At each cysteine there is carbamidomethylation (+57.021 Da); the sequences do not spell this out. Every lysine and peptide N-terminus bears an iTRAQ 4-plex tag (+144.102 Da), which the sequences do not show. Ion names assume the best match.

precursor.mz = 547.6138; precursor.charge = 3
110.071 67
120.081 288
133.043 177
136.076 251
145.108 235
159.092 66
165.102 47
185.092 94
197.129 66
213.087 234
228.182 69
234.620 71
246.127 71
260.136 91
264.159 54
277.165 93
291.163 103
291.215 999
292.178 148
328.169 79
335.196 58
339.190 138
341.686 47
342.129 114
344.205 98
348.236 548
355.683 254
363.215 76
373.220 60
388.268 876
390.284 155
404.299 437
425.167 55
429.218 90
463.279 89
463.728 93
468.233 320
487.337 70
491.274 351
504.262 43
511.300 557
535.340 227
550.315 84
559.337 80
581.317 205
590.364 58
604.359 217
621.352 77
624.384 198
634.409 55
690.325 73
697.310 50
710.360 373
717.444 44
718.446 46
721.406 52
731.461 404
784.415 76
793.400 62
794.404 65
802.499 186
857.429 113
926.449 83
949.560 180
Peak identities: y(1)+ at 291.22 | y(2)+ at 348.24 | y(3)+ at 511.30 | y(4)+ at 624.38 | y(5)+ at 784.42 | b(2)+ at 339.19 | b(3)+ at 468.23 | b(3)++ at 234.62 | b(4)+ at 581.32 | b(4)++ at 291.16 | b(5)+ at 710.36 | b(5)++ at 355.68 | b(6)+ at 857.43 | b(6)++ at 429.22 | immonium H at 110.07 | immonium F at 120.08 | immonium C(cam) at 133.04 | immonium Y at 136.08 | tag ion at 145.11
Interpretation: GHELEFCLYGK
Est. probability: 99%
Formula: C69[13C]6H113N17[15N]2O20S | Error: -4.6 ppm | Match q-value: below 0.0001 | Protein: Sortilin (Sort1, Q6PHU5) | Residues: 694-704 | Observed mass: 1639.820 Da | Order not shown by the fragments: G1-H2

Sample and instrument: The sample was obtained from Mus musculus. Conditions of this sample: material: sperm; itraq mix: Cmtm4 knockout and wild type. Digested with trypsin. Instrument for these spectra: Q Exactive.